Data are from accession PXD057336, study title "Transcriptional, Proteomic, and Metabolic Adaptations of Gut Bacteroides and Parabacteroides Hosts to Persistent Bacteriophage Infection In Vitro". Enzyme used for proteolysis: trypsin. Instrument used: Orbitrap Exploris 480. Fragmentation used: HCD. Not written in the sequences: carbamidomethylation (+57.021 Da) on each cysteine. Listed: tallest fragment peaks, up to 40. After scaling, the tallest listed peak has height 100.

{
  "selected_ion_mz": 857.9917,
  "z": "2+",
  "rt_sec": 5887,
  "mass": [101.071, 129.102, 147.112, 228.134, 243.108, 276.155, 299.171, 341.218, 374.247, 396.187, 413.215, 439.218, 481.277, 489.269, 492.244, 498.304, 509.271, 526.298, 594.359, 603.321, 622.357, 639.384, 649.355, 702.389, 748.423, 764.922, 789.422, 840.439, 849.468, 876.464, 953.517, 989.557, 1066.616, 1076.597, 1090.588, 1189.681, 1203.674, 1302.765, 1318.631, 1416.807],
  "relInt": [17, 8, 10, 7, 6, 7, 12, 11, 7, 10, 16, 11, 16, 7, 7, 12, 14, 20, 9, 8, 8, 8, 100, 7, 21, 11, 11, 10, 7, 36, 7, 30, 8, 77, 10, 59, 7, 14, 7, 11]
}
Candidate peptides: {"LGQNLLSLQVPLYEK": "99%"}
Formula: C79H131N19O23
Mass error: +1.4 ppm
Matched intensity: 76%
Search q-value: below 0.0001
Ion assignments:
  101.071 imm(Q)
  129.102 y1-H2O
  147.112 y1
  228.134 internal NL
  243.108 internal QN
  276.155 y2
  299.171 b3
  341.218 internal NLL
  396.187 b4-NH3
  413.215 b4
  439.218 y3
  498.304 a5
  509.271 b5-NH3
  526.298 b5
  622.357 b6-NH3
  639.384 b6
  649.355 y5
  748.423 y6
  849.468 p-NH3²⁺
  989.557 y8
  1066.616 b10
  1076.597 y9
  1189.681 y10
  1302.765 y11
  1416.807 y12
Likely co-fragmented peptide: IASNLGELANQGAELTLSSVNVNTR (3+), giving y5 603.321, y6 702.389, y7 789.422, y10 1090.588, y11 1203.674